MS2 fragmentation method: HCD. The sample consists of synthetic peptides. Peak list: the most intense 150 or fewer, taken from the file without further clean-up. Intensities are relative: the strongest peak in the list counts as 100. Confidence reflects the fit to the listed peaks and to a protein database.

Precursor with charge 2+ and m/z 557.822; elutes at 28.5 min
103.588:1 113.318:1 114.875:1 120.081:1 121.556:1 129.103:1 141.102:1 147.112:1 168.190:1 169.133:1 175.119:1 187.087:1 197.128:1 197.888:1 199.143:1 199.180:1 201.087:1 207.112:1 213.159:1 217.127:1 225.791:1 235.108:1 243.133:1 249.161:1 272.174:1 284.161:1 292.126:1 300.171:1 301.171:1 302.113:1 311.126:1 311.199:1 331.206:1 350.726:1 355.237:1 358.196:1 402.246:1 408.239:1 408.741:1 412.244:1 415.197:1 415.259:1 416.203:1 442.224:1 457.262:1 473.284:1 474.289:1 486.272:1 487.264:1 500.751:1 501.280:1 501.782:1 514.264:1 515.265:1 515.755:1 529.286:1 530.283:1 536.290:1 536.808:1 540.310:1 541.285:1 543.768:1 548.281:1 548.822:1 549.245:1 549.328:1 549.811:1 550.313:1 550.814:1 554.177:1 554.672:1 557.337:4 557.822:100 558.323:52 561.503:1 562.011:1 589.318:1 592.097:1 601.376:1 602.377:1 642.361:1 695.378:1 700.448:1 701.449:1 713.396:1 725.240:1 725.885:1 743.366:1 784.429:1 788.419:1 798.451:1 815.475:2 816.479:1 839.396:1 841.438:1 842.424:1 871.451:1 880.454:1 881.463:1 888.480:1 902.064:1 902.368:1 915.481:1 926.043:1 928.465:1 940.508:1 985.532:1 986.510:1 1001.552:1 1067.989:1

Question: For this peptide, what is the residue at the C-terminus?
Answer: Arginine, written R.

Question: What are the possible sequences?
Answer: {"IWDVKAAGVR": 0.99}

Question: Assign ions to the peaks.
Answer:
175.119 y1+
272.174 a2+
300.171 b2+
301.171 b2+ iso1
302.113 int WD
331.206 y3+
350.726 y7++
402.246 y4+
408.239 y8++
408.741 y8++ iso1
415.197 b3+
416.203 b3+ iso1
473.284 y5+
474.289 y5+ iso1
486.272 a4+
501.280 y9++
501.782 y9++ iso1
514.264 b4+
515.265 b4+ iso1
548.822 prec-H2O++
549.328 prec-H2O++ iso1
557.822 prec++
558.323 prec++ iso1
601.376 y6+
602.377 y6+ iso1
642.361 b5+
695.378 b6-H2O+
700.448 y7+
701.449 y7+ iso1
713.396 b6+
784.429 b7+
798.451 y8-NH3+
815.475 y8+
816.479 y8+ iso1
1001.552 y9+